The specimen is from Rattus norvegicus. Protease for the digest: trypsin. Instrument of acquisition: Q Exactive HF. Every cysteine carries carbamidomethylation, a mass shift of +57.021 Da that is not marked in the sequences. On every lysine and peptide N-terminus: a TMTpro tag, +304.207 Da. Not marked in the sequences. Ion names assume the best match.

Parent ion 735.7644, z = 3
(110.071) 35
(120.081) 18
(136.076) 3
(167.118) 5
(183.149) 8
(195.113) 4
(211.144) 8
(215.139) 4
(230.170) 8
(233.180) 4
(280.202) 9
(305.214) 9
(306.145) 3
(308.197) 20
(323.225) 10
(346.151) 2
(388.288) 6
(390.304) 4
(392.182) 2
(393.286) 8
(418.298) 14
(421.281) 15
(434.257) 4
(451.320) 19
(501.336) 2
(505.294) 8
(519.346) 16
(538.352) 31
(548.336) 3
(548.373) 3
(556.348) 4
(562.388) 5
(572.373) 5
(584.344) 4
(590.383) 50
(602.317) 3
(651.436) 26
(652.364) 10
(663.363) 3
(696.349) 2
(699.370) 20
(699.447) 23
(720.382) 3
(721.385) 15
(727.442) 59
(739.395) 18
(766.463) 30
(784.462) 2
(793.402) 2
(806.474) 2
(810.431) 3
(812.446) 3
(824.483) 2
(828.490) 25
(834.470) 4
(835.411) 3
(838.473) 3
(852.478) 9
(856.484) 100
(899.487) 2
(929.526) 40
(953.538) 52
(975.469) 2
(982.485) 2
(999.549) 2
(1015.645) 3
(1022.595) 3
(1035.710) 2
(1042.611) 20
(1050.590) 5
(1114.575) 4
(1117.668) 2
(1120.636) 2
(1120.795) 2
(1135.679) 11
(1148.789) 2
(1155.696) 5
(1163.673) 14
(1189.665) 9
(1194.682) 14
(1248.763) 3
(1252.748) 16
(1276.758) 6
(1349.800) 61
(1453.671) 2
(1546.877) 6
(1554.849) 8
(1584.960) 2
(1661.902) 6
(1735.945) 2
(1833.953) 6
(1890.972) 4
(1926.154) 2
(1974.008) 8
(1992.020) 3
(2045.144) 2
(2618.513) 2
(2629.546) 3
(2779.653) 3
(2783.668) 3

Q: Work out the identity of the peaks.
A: y1 451.320, y2 538.352, y3 651.436, y4 766.463, y5 929.526, y6 1042.611, y7 1155.696, y8 1252.748, y9 1349.800, b1 418.298, b2 519.346, b3 590.383, b4 727.442, b5 856.484, b6 953.538, b7 1050.590, b8 1163.673, b9 1276.758, b11 1554.849, b12^2 834.470, b2-H2O 501.336, b3-H2O 572.373, b5-H2O 838.473, a1 390.304, a3 562.388, a4 699.447, a5 828.490, a7 1022.595, a8 1135.679, a9 1248.763, internal PP-CO 167.118, internal PL-CO 183.149, internal PP 195.113, internal PL 211.144, internal PPL 308.197, internal LYD 392.182, internal PPLL 421.281, internal PPLLY 584.344, internal PLLYD 602.317, internal PPLLYD 699.370, immonium H 110.071, immonium Y 136.076, intact tag 305.214

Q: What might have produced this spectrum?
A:
  LTAHEPPLLYDLSK (high, 99%)

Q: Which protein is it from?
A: Arylsulfatase A (Arsa, F7FF93), residues 420 to 433.

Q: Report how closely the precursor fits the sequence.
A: The calculated value is m/z 735.7640, and the resulting error is +0.5 ppm.

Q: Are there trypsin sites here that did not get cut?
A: No site was missed.